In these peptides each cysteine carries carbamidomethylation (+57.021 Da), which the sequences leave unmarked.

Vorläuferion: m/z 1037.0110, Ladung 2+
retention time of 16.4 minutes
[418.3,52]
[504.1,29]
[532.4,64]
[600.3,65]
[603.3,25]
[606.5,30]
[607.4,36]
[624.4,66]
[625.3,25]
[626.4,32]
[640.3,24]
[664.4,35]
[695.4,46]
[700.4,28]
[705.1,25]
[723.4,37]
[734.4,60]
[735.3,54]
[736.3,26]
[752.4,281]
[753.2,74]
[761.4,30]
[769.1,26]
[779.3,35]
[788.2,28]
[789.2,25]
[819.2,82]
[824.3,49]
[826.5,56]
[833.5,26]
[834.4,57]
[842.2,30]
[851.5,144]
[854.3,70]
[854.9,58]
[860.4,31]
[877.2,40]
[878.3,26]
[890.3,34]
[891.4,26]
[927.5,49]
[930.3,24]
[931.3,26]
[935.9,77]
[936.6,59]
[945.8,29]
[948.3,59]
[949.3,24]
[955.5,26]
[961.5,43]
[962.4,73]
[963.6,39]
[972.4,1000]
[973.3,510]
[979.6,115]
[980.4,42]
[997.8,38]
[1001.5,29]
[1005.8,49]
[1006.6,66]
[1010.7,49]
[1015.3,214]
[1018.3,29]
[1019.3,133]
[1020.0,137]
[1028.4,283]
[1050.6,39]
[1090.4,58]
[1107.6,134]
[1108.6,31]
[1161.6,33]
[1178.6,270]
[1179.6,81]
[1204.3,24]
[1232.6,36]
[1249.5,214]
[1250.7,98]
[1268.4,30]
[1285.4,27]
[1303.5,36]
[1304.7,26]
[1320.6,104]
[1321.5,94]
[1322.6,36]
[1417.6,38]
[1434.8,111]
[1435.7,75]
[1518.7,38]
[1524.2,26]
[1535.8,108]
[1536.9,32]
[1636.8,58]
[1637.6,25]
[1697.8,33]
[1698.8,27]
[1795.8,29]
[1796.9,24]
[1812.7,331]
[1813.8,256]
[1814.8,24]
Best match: TTYATTNAAAQQVGYRDNK
Conf.: 99%
PTMs: none
Molecular formula: C87H137N27O32
Monoisotopic mass: 2071.9923 Da
Error: +7.3 ppm
Backbone bonds with an ion: 14 of 18
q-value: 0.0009
From protein: Lipoprotein (lp_1812, F9UPF5)
Protein's organism: Lactiplantibacillus plantarum
Precursor neutral mass: 2072.007 Da
Order not fixed by the main ion series: T1-A4, N18-K19
Peaks accounted for: 532.4 is y4 | 695.4 is y5 | 752.4 is y6 | 851.5 is y7 | 979.6 is y8 | 1107.6 is y9 | 1178.6 is y10 | 1249.5 is y11 | 1320.6 is y12 | 1434.8 is y13 | 1535.8 is y14 | 1636.8 is y15 | 819.2 is y15^2+ | 824.3 is b8 | 1697.8 is b16 | 1812.7 is b17 | 734.4 is y6-H2O | 833.5 is y7-H2O | 834.4 is y7-NH3 | 961.5 is y8-H2O | 1090.4 is y9-NH3 | 1161.6 is y10-NH3 | 1232.6 is y11-NH3 | 1417.6 is y13-NH3 | 1518.7 is y14-NH3 | 1795.8 is b17-NH3 | 1108.6 is y9 M+1 | 1179.6 is y10 M+1 | 1435.7 is y13 M+1 | 1536.9 is y14 M+1 | 1637.6 is y15 M+1 | 1698.8 is b16 M+1 | 1796.9 is b17-NH3 M+1 | 1813.8 is b17 M+1

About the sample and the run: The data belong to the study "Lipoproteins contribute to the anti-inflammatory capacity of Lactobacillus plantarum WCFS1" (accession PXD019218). Sample origin: Lactiplantibacillus plantarum WCFS1. The digestion used trypsin. Precursors were fragmented using CID; instrument: LTQ Orbitrap. Fragment tolerance: 0.5 m/z.